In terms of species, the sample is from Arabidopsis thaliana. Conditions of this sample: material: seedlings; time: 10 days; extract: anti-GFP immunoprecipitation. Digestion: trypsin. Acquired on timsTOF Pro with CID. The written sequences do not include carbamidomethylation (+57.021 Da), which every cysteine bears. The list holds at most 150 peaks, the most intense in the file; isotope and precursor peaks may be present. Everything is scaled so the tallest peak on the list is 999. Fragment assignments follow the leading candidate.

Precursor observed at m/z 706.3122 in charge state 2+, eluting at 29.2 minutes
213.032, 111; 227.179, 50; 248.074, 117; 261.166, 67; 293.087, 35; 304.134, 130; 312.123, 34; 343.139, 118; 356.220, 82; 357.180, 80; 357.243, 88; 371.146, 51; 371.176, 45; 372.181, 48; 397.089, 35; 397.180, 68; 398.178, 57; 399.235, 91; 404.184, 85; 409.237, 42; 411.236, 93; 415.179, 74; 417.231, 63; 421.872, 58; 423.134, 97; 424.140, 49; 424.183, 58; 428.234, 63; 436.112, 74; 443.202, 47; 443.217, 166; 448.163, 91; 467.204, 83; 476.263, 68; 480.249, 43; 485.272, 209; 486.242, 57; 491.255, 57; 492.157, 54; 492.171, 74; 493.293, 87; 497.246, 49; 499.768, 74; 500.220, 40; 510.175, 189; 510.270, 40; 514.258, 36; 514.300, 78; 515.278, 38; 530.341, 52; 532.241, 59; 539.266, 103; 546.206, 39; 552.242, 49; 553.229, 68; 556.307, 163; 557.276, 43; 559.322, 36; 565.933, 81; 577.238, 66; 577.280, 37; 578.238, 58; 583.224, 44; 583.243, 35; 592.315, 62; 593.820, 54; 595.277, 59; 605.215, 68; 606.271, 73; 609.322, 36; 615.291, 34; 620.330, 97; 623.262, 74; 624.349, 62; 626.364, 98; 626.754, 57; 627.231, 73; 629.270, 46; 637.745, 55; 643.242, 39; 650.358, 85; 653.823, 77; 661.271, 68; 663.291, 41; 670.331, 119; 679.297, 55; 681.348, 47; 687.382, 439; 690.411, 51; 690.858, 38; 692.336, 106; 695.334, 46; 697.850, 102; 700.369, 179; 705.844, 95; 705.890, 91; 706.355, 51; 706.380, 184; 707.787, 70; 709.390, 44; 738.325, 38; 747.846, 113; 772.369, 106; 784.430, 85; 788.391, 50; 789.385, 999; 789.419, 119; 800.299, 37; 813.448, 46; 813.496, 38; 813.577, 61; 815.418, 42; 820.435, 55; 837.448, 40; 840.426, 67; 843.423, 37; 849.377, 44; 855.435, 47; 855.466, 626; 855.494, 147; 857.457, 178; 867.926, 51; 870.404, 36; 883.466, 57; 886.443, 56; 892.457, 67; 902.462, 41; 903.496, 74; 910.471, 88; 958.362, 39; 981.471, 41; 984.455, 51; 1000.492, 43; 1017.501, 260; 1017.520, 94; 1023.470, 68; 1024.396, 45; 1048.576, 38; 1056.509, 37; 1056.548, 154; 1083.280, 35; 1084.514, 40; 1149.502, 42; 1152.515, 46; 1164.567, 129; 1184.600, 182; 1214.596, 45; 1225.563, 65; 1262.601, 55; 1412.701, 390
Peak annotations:
692.34 y6
789.39 y7 +P
902.46 y8 +L
1017.50 y9 +D
1164.57 y10 +F
248.07 b2 +SC
510.18 b4 +FD
623.26 b5 +L
772.37 y7-17
492.16 b4-18
Match: SCFDLPSETNNK
Est. probability: 0.90
PTMs: only the fixed ones; Bonds covered: 5 of 11; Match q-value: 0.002; Precursor neutral mass: 1410.610 Da